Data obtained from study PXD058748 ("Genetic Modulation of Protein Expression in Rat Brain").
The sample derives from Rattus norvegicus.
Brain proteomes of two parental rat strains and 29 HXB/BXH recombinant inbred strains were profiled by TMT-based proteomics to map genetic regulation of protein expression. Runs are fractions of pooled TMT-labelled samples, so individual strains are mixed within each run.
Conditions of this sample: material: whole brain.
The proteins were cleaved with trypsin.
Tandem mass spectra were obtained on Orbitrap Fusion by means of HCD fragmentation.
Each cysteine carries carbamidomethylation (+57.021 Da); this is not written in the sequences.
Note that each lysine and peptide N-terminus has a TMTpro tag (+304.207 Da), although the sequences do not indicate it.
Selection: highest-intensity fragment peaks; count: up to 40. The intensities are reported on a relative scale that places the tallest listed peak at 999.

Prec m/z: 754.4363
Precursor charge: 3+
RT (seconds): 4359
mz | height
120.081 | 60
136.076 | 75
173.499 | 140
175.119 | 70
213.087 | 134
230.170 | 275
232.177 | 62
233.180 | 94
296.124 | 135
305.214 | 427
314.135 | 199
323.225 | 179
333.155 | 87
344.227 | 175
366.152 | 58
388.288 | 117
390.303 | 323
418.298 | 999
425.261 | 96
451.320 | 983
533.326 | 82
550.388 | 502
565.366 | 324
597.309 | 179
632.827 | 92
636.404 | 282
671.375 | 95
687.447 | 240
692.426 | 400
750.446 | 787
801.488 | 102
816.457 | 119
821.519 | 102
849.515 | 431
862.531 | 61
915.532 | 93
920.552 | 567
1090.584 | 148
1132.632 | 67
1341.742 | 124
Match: IFANVAPDTINNHVK, confident
Modifications: only the fixed ones
Formula: C90[13C]14H167N23[15N]4O28
Protein: Nuclear receptor-binding protein (Nrbp1, A0A8I6GDA0)
Taxon: Rattus norvegicus
Observed mass: 2260.287 Da
Stretches of unproven order: P7-D8, T9-I10
Fragment matches: 451.320 y1 | 550.388 y2 | 687.447 y3 | 344.227 y3++ | 801.488 y4 | 915.532 y5 | 1341.742 y9 | 671.375 y9++ | 418.298 b1 | 565.366 b2 | 636.404 b3 | 750.446 b4 | 849.515 b5 | 920.552 b6 | 1132.632 b8 | 390.303 a1 | 821.519 a5 | 213.087 internal PD | 296.124 internal PDT-H2O | 314.135 internal PDT | 333.155 internal FAN | 366.152 internal NNH | 120.081 Imm-F | 305.214 tag ion